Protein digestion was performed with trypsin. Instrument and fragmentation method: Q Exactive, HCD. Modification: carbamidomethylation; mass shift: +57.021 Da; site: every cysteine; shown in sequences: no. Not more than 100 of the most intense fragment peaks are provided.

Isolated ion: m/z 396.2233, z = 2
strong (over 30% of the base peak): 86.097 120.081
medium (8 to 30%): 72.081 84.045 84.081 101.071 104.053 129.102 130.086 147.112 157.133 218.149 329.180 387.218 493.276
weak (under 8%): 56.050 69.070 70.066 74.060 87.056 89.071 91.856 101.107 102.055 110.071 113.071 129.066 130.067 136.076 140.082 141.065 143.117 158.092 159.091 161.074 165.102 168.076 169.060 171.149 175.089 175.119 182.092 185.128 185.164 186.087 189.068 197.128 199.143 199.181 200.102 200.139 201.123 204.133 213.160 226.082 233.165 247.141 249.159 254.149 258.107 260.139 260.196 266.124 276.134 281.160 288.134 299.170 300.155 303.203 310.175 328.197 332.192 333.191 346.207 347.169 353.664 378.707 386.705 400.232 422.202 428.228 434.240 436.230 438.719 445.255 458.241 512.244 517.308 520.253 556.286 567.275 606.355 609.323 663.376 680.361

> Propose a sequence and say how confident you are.
QGLFQAK
Confidence in the match: almost certain

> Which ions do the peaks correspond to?
imm Q-NH3 84.045, imm K-NH3 84.081, imm L/I 86.097, a1 101.071, imm K 101.107, imm F 120.081, y1-H2O 129.102, y1-NH3 130.086, y1 147.112, a2 158.092, b2-H2O 168.076, b2-NH3 169.060, b2 186.087, internal-QA 200.102, y2-H2O 200.139, y2-NH3 201.123, y2 218.149, y4^2 247.141, internal-FQ 276.134, b3-H2O 281.160, b3 299.170, y3-H2O 328.197, y3-NH3 329.180, y6^2 332.192, y3 346.207, internal-FQA 347.169, precursor-H2O^2 387.218, b4-H2O 428.228, y4 493.276, b5-H2O 556.286, y5 606.355, y6 663.376

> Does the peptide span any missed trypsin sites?
None.

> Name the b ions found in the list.
b2 and b3.

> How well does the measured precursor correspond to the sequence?
The calculated value is m/z 396.2241, and the resulting error is -2.1 ppm.

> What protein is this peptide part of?
Translocation protein SEC62 (SEC62, P21825), residues 36 to 42.